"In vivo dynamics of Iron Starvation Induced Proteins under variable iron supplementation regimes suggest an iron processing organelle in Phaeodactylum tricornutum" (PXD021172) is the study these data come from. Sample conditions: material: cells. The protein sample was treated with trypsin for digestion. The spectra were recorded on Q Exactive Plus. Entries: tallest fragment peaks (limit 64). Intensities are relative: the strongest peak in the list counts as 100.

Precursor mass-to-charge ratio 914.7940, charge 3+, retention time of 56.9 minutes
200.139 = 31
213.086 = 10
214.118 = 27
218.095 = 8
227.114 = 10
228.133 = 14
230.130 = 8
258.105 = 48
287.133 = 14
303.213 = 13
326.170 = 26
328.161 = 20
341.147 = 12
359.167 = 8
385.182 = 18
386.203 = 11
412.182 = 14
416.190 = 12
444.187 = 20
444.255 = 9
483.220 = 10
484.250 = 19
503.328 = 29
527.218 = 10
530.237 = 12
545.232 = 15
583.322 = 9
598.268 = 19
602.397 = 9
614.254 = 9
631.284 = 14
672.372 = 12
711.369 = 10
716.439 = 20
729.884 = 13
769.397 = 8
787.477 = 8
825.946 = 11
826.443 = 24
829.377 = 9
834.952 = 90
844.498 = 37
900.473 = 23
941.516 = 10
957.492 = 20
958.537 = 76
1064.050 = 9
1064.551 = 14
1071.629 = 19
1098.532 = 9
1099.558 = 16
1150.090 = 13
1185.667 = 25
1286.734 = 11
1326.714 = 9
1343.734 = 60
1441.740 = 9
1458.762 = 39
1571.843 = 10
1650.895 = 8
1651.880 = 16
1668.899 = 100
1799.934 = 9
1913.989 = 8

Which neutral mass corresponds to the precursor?
2741.360 Da [(m/z − 1.00728) × 3].

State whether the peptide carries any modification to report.
No.

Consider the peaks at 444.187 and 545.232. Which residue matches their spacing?
Peak-to-peak difference 101.045; matches threonine (T), residue mass 101.048.

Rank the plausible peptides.
DAAWTANVNMPIDGTNINGANVSIKR (0.99)

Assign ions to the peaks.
{"y2 +KR": 303.213, "y4 +SI": 503.328, "y5 +V": 602.397, "y6 +N": 716.439, "y7 +A": 787.477, "y8 +G": 844.498, "y9 +N": 958.537, "y10 +I": 1071.629, "y11 +N": 1185.667, "y13 +GT": 1343.734, "y13²⁺": 672.372, "y14 +D": 1458.762, "y14²⁺": 729.884, "y15 +I": 1571.843, "y16 +P": 1668.899, "y16²⁺": 834.952, "y17 +M": 1799.934, "y17²⁺": 900.473, "y18 +N": 1913.989, "y18²⁺": 957.492, "y20²⁺ +NV": 1064.050, "y21²⁺ +A": 1099.558, "y22²⁺ +T": 1150.090, "b3 +DAA": 258.105, "b4 +W": 444.187, "b5 +T": 545.232, "b8 +ANV": 829.377, "y3-NH3²⁺": 200.139, "y9-NH3": 941.516, "y13-NH3": 1326.714, "y14-NH3": 1441.740, "y16-H2O": 1650.895, "y16-NH3": 1651.880, "y16-H2O²⁺": 825.946, "y16-NH3²⁺": 826.443, "b5-H2O": 527.218, "a4": 416.190, "NV internal": 214.118, "NI internal": 228.133, "TAN internal": 287.133, "PID internal": 326.170, "NVN internal": 328.161, "AWT internal": 359.167, "TANV internal": 386.203, "y20²⁺+i": 1064.551}

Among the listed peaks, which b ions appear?
b3, b4, b5 and b8.

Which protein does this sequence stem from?
Gfo/Idh/MocA-like oxidoreductase N-terminal domain-containing protein (PHATRDRAFT_49287, B7GA38), residues 234 to 259; the same sequence is also encoded elsewhere (other genes: 1).